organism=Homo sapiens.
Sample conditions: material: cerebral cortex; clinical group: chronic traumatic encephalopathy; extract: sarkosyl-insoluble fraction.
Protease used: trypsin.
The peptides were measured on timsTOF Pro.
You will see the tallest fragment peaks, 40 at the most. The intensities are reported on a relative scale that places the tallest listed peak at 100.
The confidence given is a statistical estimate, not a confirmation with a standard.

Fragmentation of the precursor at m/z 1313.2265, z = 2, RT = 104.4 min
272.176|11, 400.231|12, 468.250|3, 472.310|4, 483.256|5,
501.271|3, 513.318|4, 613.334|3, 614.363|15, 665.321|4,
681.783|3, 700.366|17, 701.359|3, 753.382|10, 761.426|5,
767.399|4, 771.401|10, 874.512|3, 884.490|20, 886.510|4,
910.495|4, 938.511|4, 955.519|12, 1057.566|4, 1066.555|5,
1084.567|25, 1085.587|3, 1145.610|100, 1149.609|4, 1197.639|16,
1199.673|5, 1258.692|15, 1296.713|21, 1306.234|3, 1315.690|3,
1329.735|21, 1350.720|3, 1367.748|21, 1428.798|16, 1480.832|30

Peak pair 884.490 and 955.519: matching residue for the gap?
Observed 71.029, residue mass 71.037, matched to alanine (A).

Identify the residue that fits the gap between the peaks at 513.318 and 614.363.
The residue matching the gap of 101.045 is threonine (T), residue mass 101.048.

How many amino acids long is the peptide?
The peptide has 25 residues.

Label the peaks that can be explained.
y2 at 272.176, y3 at 400.231, b6-H2O at 483.256, b6 at 501.271, y4 at 513.318, y5 at 614.363, b8 at 700.366, b9-H2O at 753.382, y6 at 761.426, b9 at 771.401, y7 at 874.512, b10 at 884.490, b11-NH3 at 938.511, b11 at 955.519, b12-H2O at 1066.555, b12 at 1084.567, y9 at 1145.610, b13 at 1197.639, y10 at 1258.692, b14 at 1296.713, y11 at 1329.735, b15-NH3 at 1350.720, b15 at 1367.748, y12 at 1428.798, b16 at 1480.832

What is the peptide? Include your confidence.
#1 LGSGSVQAALAELVALPC[Propionamide]LFTLQPR	99%

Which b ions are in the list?
b6, b8, b9, b10, b11, b12, b13, b14, b15 and b16.